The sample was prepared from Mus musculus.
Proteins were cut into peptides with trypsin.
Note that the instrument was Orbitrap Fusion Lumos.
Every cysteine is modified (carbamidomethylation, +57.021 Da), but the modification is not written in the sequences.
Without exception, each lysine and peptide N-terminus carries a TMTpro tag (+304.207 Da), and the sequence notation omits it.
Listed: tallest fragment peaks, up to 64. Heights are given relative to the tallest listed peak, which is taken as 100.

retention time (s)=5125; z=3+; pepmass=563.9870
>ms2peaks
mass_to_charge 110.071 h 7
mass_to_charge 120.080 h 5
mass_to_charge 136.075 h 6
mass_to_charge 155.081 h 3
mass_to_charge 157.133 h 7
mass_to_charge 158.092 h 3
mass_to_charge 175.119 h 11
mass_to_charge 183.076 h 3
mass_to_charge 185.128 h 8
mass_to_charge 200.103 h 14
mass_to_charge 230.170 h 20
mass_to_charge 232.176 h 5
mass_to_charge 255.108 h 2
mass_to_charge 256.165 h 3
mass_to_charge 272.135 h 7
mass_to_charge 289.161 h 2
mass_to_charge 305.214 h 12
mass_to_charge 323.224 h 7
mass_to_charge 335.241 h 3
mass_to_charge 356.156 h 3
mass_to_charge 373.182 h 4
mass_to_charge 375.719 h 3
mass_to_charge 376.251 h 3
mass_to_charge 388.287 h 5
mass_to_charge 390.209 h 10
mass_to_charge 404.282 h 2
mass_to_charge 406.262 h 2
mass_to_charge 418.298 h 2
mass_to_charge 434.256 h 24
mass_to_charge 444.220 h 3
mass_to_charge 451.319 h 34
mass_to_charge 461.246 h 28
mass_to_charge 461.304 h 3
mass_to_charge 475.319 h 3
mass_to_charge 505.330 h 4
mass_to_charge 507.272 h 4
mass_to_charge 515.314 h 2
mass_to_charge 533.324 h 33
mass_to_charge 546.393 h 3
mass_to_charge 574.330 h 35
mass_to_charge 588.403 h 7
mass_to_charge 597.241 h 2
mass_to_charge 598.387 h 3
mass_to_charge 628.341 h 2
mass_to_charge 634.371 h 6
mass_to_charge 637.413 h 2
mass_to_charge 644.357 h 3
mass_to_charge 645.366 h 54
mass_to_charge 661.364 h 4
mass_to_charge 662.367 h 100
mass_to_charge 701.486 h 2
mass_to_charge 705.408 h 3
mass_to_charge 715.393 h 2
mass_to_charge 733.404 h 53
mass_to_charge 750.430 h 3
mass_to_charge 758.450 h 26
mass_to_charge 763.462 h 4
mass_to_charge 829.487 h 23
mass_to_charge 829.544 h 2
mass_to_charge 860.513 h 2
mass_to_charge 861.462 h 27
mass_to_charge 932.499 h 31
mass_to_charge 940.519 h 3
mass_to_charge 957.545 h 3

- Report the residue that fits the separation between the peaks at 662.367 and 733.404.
  A gap of 71.037 fits alanine (A), residue mass 71.037.

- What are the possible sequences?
    EVEAQALALATNR | 0.99

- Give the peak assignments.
  175.119 (y1+) | 289.161 (y2+) | 390.209 (y3+) | 461.246 (y4+) | 574.330 (y5+) | 645.366 (y6+) | 758.450 (y7+) | 829.487 (y8+) | 957.545 (y9+) | 434.256 (b1+) | 533.324 (b2+) | 662.367 (b3+) | 733.404 (b4+) | 861.462 (b5+) | 932.499 (b6+) | 158.092 (y1-NH3+) | 272.135 (y2-NH3+) | 373.182 (y3-NH3+) | 444.220 (y4-NH3+) | 628.341 (y6-NH3+) | 940.519 (y9-NH3+) | 515.314 (b2-H2O+) | 644.357 (b3-H2O+) | 715.393 (b4-H2O+) | 406.262 (a1+) | 505.330 (a2+) | 634.371 (a3+) | 705.408 (a4+) | 157.133 (internal AL-CO) | 185.128 (internal AL) | 200.103 (internal AQ) | 256.165 (internal ALA) | 305.214 (intact tag)

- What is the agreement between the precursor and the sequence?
  A theoretical m/z of 563.9867 puts the error at +0.6 ppm.

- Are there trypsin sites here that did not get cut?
  No missed cleavages.